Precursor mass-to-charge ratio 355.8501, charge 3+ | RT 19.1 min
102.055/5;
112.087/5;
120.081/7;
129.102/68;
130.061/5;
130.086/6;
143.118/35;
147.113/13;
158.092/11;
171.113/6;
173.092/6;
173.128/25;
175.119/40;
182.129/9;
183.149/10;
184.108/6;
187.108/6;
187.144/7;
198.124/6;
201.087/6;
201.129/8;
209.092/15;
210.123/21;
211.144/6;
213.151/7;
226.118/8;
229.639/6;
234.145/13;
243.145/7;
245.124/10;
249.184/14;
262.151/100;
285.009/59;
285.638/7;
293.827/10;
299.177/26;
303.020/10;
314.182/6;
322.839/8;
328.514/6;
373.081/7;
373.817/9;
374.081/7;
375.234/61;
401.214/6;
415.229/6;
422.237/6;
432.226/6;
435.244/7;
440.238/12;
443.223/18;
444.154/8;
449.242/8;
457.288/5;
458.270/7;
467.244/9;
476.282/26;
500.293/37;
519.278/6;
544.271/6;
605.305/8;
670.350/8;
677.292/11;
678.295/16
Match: NKAEM(+15.99)TLSR (0.99)
Formula: C42H76N14O16S
Mass error: +0.0 ppm
Intensity explained: 36%
Bonds covered: 7 of 8
Species: Stylophora pistillata
Neutral mass: 1064.528 Da
Fragment ions: y2 262.151; y3 375.234; y1 175.119; y4 476.282; b4 443.223; y1-NH3 158.092; y2-NH3 245.124; y8-H2O^2+ 467.244; b2-NH3 226.118; y5-H2O 605.305; y4-H2O 458.270; b2 243.145; b3 314.182; a4 415.229; y4-H2O^2+ 229.639; imm(R-NH3) 112.087; imm(E) 102.055

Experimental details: The origin of the sample is Stylophora pistillata. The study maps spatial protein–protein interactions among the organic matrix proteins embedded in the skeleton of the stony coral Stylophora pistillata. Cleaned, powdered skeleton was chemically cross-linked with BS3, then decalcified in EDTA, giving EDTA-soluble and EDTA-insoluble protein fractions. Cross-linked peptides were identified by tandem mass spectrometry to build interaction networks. Bleached skeletal powder cross-linked with BS3 (5 or 10 mM), decalcified in 0.5 M EDTA into soluble and insoluble fractions, SDS-PAGE stacked, in-gel trypsin digestion; C18 reversed-phase LC-MS/MS on Q Exactive HF, cross-link search. Conditions of this sample: material: skeleton (cleaned skeletal powder); treatment: BS3 cross-linking; extract: EDTA-insoluble skeletal organic matrix. Cleavage enzyme: trypsin. Instrument | Q Exactive HF.